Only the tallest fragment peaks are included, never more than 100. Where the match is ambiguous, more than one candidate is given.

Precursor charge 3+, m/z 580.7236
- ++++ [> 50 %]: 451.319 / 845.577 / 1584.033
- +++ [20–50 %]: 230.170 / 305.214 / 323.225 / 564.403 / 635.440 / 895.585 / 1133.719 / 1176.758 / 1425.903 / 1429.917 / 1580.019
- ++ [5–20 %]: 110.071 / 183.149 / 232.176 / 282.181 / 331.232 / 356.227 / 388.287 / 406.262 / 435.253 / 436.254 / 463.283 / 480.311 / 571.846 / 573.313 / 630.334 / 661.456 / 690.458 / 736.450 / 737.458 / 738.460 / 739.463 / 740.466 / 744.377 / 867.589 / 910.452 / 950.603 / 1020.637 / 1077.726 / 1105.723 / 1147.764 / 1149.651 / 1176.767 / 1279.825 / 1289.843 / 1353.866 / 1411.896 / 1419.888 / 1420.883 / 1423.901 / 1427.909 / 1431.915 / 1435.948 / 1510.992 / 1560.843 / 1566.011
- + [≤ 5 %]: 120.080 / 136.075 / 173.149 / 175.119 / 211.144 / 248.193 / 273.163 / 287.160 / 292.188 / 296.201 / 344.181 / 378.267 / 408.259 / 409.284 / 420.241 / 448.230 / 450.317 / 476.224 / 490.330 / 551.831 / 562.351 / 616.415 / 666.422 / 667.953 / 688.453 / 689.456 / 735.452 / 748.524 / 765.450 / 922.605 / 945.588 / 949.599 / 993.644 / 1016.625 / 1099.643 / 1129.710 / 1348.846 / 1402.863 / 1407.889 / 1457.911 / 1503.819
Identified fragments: 282.181 (int(PIA)) | 305.214 (whole tag) | 378.267 (a1) | 406.262 (b1) | 451.319 (y1) | 463.283 (b2) | 564.403 (y2) | 635.440 (y3) | 667.953 (y7²⁺) | 748.524 (y4) | 845.577 (y5) | 867.589 (a3) | 895.585 (b3) | 1077.726 (a5) | 1105.723 (b5) | 1176.758 (b6) | 1289.843 (b7)
Suggested sequence: (tmtpro)-TGK(tmtpro)PIAIK(tmtpro) (99%)
PTMs: a TMTpro tag on the N-terminus, a TMTpro tag on K3 and a TMTpro tag on K8
Formula: C62[13C]21H145N13[15N]6O19
Theoretical neutral mass: 1739.1491 Da
Error: -0.1 ppm
Cleavages seen: 7 of 7
Taxon: Mus musculus
Residues whose order the peaks leave open: none

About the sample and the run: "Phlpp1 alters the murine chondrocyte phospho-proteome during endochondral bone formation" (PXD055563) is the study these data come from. The sample comes from Mus musculus. Experimental condition: material: chondrocytes; extract: total protein (unenriched); fraction: 10. Digestion protease: trypsin. MS used: Orbitrap Fusion Lumos.